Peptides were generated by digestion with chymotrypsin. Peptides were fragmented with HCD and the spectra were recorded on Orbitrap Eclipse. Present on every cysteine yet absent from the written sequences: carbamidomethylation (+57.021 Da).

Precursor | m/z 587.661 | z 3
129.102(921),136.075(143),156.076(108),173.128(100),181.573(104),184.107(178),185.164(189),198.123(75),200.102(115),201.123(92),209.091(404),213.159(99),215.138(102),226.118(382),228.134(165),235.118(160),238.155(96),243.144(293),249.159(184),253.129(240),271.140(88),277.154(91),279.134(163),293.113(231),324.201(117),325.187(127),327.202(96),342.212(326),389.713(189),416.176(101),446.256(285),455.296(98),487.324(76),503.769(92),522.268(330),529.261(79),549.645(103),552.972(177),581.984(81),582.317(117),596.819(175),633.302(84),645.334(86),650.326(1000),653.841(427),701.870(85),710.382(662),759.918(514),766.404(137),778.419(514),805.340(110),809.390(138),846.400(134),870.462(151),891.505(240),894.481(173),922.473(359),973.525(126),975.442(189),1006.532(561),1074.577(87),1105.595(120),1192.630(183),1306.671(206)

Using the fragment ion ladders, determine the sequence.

The neutral mass of the precursor (m/z 587.661, 3+) is 1759.961 Da.

y series, reading in from the C-terminus, initial value water plus a proton (19.018):
y2 279.134: +260.116 = perhaps L/I + M(+15.99), or P + Y (order unknown)
y4 522.268: +243.134 = perhaps D + K, or R + S (order unknown)
y5 650.326: +128.058 = Q
y6 778.419: +128.093 = K
y7 891.505: +113.086 = L/I
y8 1006.532: +115.027 = D
y9 1105.595: +99.063 = V
y10 1192.630: +87.035 = S
y11 1306.671: +114.041 = N
Interval from the last y ion to the full peptide (MH+): 454.30 = an unread stretch

b series from the N-terminal end, starting value H+ (1.007):
b2 243.144: +242.137 = perhaps E + L/I, or K + N (order unknown)
b3 342.212: +99.068 = V
b4 455.296: +113.084 = L/I
b? 870.462: +415.166 = an unread stretch

Sequence with mass gaps: [242.137]VLNSVDLKQ[243.134][260.116]. Any L could be I.

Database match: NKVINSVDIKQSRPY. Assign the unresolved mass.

- NK: calculated 242.138, observed 242.137
- SR: calculated 243.133, observed 243.134
- PY: calculated 260.116, observed 260.116
Peptide mass: 1759.958 Da (calculated).

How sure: 99%
Peak annotations: immonium Y at 136.075; int VI-CO at 185.164; int VI at 213.159; b2-NH3 at 226.118; int IN at 228.134; b2 at 243.144; y2 at 279.134; b3-H2O at 324.201; b3-NH3 at 325.187; int VIN at 327.202; b3 at 342.212; y6^2 at 389.713; int NSVD at 416.176; y7^2 at 446.256; b4 at 455.296; y8^2 at 503.769; y4 at 522.268; y14^3 at 549.645; p-NH3^3 at 581.984; p-NH3^3 iso1 at 582.317; y10^2 at 596.819; y5-NH3 at 633.302; y11-NH3^2 at 645.334; y5 at 650.326; y11^2 at 653.841; y12-NH3^2 at 701.870; y12^2 at 710.382; y13^2 at 759.918; y6 at 778.419; b8 at 870.462; y7 at 891.505; y8 at 1006.532; y9 at 1105.595; y10 at 1192.630; y11 at 1306.671